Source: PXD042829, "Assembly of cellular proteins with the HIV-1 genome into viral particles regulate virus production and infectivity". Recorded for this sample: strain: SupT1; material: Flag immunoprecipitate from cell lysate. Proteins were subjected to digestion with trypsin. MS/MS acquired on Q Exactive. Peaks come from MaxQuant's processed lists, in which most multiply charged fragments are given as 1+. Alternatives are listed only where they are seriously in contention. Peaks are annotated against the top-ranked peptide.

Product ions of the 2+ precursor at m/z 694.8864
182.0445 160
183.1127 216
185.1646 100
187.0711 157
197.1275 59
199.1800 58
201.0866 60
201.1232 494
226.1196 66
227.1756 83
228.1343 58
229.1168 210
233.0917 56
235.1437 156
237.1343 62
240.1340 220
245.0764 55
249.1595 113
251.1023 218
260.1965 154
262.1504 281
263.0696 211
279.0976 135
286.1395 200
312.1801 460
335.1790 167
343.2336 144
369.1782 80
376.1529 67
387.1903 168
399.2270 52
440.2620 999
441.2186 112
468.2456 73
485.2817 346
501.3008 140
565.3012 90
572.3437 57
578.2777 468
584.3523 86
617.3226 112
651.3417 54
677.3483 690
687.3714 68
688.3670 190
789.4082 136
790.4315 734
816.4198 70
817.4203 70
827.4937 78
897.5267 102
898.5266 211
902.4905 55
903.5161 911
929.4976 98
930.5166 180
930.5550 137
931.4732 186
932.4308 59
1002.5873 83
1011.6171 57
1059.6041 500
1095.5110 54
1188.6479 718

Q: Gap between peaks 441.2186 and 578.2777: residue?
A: Observed 137.0591, residue mass 137.0589, matched to histidine (H).

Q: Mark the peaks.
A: b2-H2O+ at 183.1127, internal EG at 187.0711, internal LI-CO at 199.1800, b2+ at 201.1232, internal LI at 227.1756, internal VE at 229.1168, internal VH at 237.1343, internal VEG at 286.1395, y2+ at 312.1801, b4-H2O+ at 369.1782, b4+ at 387.1903, internal EGVL at 399.2270, y3+ at 441.2186, b5-H2O+ at 468.2456, y4+ at 578.2777, y5+ at 677.3483, y6+ at 790.4315, y7+ at 903.5161, y8+ at 1002.5873, y9+ at 1059.6041, y10+ at 1188.6479

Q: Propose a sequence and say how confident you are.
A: TVEGVLIVHEHR, almost certain

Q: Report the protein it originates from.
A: Cleavage and polyadenylation specificity factor subunit 5 (NUDT21, O43809), residues 79 to 90.

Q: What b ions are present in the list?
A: b2 and b4.

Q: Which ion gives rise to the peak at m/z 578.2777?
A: m/z 578.2777 = y4+; the last 4 residues (HEHR), charge 1+.

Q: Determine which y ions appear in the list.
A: y2, y3, y4, y5, y6, y7, y8, y9 and y10.